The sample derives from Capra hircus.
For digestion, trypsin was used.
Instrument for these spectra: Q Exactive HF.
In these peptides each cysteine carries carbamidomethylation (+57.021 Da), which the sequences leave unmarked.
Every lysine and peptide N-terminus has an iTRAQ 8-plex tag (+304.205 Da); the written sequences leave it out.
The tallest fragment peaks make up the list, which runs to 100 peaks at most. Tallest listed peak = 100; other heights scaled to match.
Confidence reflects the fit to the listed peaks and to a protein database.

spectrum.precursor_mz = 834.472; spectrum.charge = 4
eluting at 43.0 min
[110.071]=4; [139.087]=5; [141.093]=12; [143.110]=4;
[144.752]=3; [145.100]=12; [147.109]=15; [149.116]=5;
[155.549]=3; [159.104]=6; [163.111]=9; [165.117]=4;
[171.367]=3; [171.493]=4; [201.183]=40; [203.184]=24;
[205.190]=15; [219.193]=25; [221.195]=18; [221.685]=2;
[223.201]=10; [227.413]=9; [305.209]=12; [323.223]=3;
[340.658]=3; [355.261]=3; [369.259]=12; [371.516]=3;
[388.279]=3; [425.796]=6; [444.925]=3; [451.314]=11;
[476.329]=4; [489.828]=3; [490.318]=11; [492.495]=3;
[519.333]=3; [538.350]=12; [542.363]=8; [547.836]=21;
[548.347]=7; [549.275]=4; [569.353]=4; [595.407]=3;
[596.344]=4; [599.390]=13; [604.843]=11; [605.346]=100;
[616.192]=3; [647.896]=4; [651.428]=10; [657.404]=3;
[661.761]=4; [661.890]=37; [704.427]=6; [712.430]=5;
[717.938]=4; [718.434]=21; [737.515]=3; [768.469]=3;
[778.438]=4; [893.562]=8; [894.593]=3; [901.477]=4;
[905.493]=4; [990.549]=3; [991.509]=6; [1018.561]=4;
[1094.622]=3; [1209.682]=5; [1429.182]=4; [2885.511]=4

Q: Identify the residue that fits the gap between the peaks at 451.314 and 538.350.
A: With a residue mass of 87.032, serine (S) matches the gap of 87.036.

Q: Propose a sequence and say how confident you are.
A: {"KLEDDILVMDDQNNKLSK": "99%"}

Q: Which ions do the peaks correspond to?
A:
305.21  intact tag
369.26  b1 2+
425.80  b2 2+
451.31  y1
490.32  b3 2+
538.35  y2
542.36  y4 2+
547.84  b4 2+
596.34  b5-H2O 2+
599.39  y5 2+
605.35  b5 2+
647.90  y6-NH3 2+
651.43  y3
661.89  b6 2+
718.43  b7 2+
737.52  b1
1209.68  b5

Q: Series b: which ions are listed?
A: b1, b2, b3, b4, b5, b6 and b7.